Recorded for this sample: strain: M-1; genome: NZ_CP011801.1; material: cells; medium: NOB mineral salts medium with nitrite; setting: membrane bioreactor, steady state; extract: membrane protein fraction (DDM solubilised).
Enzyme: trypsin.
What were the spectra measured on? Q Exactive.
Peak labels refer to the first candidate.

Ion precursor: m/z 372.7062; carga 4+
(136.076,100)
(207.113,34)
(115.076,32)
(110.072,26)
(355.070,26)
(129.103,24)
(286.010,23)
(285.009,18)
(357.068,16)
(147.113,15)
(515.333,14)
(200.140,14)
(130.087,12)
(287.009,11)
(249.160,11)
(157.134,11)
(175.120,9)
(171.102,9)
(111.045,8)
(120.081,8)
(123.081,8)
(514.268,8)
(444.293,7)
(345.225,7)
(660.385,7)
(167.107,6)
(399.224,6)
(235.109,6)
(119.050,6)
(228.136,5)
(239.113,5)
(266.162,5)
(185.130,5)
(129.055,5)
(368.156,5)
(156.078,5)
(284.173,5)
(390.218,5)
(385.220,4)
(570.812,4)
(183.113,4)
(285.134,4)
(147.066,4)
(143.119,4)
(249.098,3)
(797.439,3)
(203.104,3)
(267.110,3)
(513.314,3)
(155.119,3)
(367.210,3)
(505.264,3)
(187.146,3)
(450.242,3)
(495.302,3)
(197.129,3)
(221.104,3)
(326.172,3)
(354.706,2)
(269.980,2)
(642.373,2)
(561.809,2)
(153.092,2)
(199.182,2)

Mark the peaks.
y1 +K at 147.113 | y2 +H at 284.173 | y3 +T at 385.220 | y4 +K at 513.314 | y5 +F at 660.385 | y6 +H at 797.439 | y6++ at 399.224 | y8++ +TE at 514.268 | y9++ +L at 570.812 | b2 +IA at 185.130 | y1-H2O at 129.103 | y1-NH3 at 130.087 | y2-H2O at 266.162 | y3-H2O at 367.210 | y4-H2O at 495.302 | y5-H2O at 642.373 | y6-H2O++ at 390.218 | y8-H2O++ at 505.264 | y9-H2O++ at 561.809 | a2 at 157.134 | TEH internal at 368.156 | immonium H at 110.072 | immonium F at 120.081 | immonium Y at 136.076

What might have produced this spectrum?
IAYLTEHFKTHK
Estimated probability: 99%

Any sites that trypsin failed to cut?
The chain stayed uncut after K9, which makes 1.

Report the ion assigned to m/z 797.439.
m/z 797.439 corresponds to y6, i.e. the last 6 residues (HFKTHK), charge 1+.